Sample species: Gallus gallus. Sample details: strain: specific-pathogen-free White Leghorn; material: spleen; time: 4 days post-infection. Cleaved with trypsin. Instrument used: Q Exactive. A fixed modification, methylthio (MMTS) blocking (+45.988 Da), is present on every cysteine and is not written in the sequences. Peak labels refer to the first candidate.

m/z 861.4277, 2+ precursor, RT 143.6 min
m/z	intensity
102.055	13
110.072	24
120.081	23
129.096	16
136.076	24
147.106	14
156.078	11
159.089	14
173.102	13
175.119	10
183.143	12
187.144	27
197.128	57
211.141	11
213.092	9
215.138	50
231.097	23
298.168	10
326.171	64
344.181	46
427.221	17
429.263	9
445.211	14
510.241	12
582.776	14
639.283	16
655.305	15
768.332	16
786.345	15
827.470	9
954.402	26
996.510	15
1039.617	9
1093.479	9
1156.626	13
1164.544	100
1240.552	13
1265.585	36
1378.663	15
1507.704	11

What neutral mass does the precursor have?
The m/z less the proton mass (1.00728), all multiplied by 2, is 1720.841 Da.

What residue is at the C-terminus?
K, that is, lysine.

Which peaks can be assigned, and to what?
510.241: y4; 639.283: y5 +E; 768.332: y6 +E; 954.402: y7 +W; 1164.544: y9 +PL; 582.776: y9 2+; 1265.585: y10 +T; 1378.663: y11 +I; 1507.704: y12 +E; 215.138: b2 +IT; 344.181: b3 +E; 197.128: b2-H2O; 326.171: b3-H2O; 187.144: a2; 231.097: int(TE); 655.305: int(PLWEE); 786.345: int(PLWEEM); 102.055: Imm-E; 159.089: Imm-W

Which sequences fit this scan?
ITEITPLWEEMMTK (confidence 0.99)

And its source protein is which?
WDFY family member 4 (WDFY4, A0A8V0Z5Y1), residues 2171 to 2184.

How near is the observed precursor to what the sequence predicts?
The deviation from the calculated m/z of 861.4281 is -0.4 ppm.